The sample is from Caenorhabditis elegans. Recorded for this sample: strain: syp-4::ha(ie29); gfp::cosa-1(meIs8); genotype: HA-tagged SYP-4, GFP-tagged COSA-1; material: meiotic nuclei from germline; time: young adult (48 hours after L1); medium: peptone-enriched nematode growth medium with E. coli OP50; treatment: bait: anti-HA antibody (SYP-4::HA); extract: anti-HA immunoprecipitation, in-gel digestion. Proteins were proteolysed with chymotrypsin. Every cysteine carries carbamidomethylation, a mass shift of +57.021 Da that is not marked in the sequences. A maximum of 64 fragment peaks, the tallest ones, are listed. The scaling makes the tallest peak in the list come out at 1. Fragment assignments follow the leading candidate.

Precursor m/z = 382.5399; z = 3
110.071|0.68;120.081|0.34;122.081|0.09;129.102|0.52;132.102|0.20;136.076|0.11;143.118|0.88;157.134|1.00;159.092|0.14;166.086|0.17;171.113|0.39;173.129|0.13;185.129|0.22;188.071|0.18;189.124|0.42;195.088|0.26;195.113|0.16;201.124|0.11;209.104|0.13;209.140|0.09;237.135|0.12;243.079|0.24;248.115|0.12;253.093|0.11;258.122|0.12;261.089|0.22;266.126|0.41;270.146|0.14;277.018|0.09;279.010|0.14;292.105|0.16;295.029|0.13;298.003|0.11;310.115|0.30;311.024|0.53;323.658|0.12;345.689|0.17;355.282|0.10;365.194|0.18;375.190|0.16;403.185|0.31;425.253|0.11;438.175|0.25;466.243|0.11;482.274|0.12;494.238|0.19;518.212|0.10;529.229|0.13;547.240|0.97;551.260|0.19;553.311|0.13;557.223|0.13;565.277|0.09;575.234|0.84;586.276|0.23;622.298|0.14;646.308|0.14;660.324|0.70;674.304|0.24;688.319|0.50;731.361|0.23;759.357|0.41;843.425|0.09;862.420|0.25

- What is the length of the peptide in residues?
  12 amino acid residues.

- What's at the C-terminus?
  Leucine or isoleucine (L/I).

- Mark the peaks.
  132.102: y1 +L, 189.124: y2 +G, 425.253: y4 +HV, 482.274: y5 +G, 553.311: y6 +A, 345.689: y7++ +H, 862.420: y9 +GD, 171.113: b2 +VA, 143.118: a2, 266.126: internal HAG, 310.115: internal GDH, 365.194: internal AGHV, 403.185: internal HAGH, 110.071: H immonium

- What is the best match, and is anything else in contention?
  VAIGDHAGHVGL, 99%

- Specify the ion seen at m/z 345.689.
  Ion: y7++. m/z: 345.689. Corresponds to the last 7 residues (HAGHVGL), charge 2+.

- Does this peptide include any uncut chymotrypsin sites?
  No site was missed.